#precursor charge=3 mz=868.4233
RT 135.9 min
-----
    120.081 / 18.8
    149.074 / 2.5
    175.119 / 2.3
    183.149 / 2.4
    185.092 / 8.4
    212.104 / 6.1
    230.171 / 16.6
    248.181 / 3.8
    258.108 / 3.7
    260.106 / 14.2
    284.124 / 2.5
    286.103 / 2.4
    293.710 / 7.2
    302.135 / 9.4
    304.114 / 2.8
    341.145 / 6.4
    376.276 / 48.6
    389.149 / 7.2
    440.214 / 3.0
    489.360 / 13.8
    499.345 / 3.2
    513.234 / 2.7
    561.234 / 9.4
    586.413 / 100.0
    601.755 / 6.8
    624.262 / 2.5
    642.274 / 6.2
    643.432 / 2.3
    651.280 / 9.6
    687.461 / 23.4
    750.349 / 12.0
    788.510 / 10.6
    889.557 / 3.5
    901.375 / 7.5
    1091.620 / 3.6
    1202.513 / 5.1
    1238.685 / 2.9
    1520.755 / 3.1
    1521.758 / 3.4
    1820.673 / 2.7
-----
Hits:
1) MQEAM[Oxidation]TQEVSDVFSDTTTPIK[TMT6plex]	90%
Monoisotopic mass: 2602.2345 Da
Error: +5.2 ppm
Matched intensity: 74%
Protein: Vinculin (VCL, P18206)
Measured neutral mass: 2602.248 Da
Stretches of unproven order: M1-Q2, A4-V12, S14-D15
Annotated peaks: 376.276 y1; 489.360 y2; 586.413 y3; 293.710 y3++; 687.461 y4; 788.510 y5; 889.557 y6; 1091.620 y8; 1238.685 y9; 260.106 b2; 389.149 b3; 901.375 b8-CH4SO; 258.108 int. QE; 284.124 int. VSD-H2O; 286.103 int. SDT-H2O; 302.135 int. VSD; 304.114 int. SDT; 120.081 immonium F; 230.171 whole tag

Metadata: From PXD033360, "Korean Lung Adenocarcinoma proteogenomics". The sample derives from Homo sapiens. Experimental condition: material: lung tissue; clinical group: never-smoker lung adenocarcinoma without EGFR or ALK alteration; extract: tryptic peptides, high-pH reversed-phase fraction, global proteome; fraction: 16. Peptides were produced with trypsin as the protease. The fragmentation method was HCD, and the measurements were made on Q Exactive.